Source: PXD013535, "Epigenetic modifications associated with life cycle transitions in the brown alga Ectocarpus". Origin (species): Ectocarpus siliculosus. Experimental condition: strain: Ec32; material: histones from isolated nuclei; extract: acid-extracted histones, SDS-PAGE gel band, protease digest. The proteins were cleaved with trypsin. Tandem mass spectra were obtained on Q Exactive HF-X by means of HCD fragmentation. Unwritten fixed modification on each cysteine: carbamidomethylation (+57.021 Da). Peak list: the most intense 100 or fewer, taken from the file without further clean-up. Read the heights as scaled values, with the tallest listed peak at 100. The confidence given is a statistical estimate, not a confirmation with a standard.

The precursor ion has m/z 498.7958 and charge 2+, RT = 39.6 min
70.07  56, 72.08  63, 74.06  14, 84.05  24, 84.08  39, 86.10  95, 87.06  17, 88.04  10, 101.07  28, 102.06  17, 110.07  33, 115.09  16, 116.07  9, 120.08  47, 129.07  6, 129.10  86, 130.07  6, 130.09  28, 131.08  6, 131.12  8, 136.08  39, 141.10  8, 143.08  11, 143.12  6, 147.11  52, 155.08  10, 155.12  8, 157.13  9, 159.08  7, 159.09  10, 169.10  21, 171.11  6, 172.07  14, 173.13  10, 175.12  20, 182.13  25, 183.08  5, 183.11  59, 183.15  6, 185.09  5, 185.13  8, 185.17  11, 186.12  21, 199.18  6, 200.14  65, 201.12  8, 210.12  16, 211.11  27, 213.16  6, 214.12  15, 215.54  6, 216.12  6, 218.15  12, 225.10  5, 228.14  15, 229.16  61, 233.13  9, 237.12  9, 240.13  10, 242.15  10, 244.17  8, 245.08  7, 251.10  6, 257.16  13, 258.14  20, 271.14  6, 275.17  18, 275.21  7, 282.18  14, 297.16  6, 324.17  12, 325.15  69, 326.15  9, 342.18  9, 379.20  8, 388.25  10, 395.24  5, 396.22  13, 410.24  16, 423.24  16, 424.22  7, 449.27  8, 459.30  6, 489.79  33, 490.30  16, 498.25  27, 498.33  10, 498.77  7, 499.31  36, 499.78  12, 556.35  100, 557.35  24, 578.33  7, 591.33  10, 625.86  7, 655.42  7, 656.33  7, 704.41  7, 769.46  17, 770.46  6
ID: QVNVPALQK
Match confidence: 99%
Modifications: none
Formula: C44H77N13O13
Monoisotopic mass: 995.5764 Da
Mass error: +0.7 ppm
Backbone bonds with an ion: 7 of 8
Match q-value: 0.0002
Protein match: Uncharacterized protein (Esi_0007_0176, D8LRU0)
Residues: 119-127
Order not shown by the fragments: Q1-V2
Ions assigned: immonium P at 70.07; immonium V at 72.08; immonium Q-NH3 at 84.05; immonium K-NH3 at 84.08; immonium L/I at 86.10; immonium N at 87.06; a1 at 101.07; y1-H2O at 129.10; y1-NH3 at 130.09; internal PA-CO at 141.10; y1 at 147.11; internal AL-CO at 157.13; internal PA at 169.10; internal AL at 185.13; internal VN-CO at 186.12; a2 at 200.14; b2-H2O at 210.12; b2-NH3 at 211.11; internal VN at 214.12; b2 at 228.14; internal LQ at 242.15; y2-H2O at 257.16; y2-NH3 at 258.14; y2 at 275.17; internal PAL at 282.18; b3-H2O at 324.17; b3-NH3 at 325.15; b3-NH3 isotope at 326.15; b3 at 342.18; y3 at 388.25; internal VNVP at 410.24; b4-H2O at 423.24; b4-NH3 at 424.22; y4 at 459.30; precursor-H2O^2+ at 489.79; precursor-H2O^2+ isotope at 490.30; y5 at 556.35; y5 isotope at 557.35; b6-H2O at 591.33; y6 at 655.42; b7-H2O at 704.41; y7 at 769.46; y7 isotope at 770.46